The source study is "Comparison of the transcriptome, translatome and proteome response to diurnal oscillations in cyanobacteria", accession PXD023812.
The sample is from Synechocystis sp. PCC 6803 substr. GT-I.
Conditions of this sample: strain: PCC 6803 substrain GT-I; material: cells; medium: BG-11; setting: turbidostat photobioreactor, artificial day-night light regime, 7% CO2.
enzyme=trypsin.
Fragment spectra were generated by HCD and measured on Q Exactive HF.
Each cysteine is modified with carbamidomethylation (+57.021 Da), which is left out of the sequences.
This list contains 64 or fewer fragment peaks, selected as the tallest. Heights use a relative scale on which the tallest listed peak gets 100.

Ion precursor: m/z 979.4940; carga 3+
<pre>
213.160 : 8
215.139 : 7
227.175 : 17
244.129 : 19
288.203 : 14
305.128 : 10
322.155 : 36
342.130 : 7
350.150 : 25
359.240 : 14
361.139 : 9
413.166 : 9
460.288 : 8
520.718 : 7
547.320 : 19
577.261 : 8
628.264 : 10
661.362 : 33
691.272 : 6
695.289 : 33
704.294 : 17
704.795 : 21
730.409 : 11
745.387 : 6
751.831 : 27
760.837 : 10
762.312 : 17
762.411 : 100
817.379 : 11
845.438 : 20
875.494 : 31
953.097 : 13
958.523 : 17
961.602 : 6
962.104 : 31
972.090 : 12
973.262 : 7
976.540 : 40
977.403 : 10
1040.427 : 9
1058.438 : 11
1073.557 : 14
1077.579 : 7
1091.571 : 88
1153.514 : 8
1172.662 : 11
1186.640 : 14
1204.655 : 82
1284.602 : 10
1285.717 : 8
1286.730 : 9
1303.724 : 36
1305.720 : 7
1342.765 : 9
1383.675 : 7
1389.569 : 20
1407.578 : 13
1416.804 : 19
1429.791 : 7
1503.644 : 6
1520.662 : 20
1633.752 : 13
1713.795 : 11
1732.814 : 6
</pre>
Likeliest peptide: WYPDEASQSNQTLLVLDTLTNSTALR 0.99
Elemental formula: C128H202N34O45; Precursor mass error: +1.3 ppm; Backbone bonds with an ion: 17 of 25; From protein: Sll1390 protein (sll1390, P74145); Position in protein: 118-143; Residues whose order the peaks leave open: W1-Y2, P3-E5, S7-Q8, S9-T12, L25-R26
Matched peaks:
<pre>
213.160 : 8 int(LV)
215.139 : 7 int(TL)
227.175 : 17 int(LL)
244.129 : 19 unassigned
288.203 : 14 y2
305.128 : 10 unassigned
322.155 : 36 a2
342.130 : 7 int(PDE)
350.150 : 25 b2
359.240 : 14 y3
361.139 : 9 unassigned
413.166 : 9 int(PDEA)
460.288 : 8 y4
520.718 : 7 unassigned
547.320 : 19 y5
577.261 : 8 unassigned
628.264 : 10 unassigned
661.362 : 33 y6
691.272 : 6 b5
695.289 : 33 unassigned
704.294 : 17 unassigned
704.795 : 21 unassigned
730.409 : 11 unassigned
745.387 : 6 y7-NH3
751.831 : 27 unassigned
760.837 : 10 unassigned
762.312 : 17 b6
762.411 : 100 y7
817.379 : 11 unassigned
845.438 : 20 unassigned
875.494 : 31 y8
953.097 : 13 unassigned
958.523 : 17 y9-H2O
961.602 : 6 unassigned
962.104 : 31 unassigned
972.090 : 12 unassigned
973.262 : 7 unassigned
976.540 : 40 y9
977.403 : 10 b8
1040.427 : 9 unassigned
1058.438 : 11 unassigned
1073.557 : 14 y10-H2O
1077.579 : 7 unassigned
1091.571 : 88 y10
1153.514 : 8 unassigned
1172.662 : 11 unassigned
1186.640 : 14 y11-H2O
1204.655 : 82 y11
1284.602 : 10 unassigned
1285.717 : 8 y12-H2O
1286.730 : 9 y12-H2O isotope
1303.724 : 36 y12
1305.720 : 7 unassigned
1342.765 : 9 unassigned
1383.675 : 7 unassigned
1389.569 : 20 b12-H2O
1407.578 : 13 b12
1416.804 : 19 y13
1429.791 : 7 unassigned
1503.644 : 6 b13-NH3
1520.662 : 20 b13
1633.752 : 13 b14
1713.795 : 11 unassigned
1732.814 : 6 b15
</pre>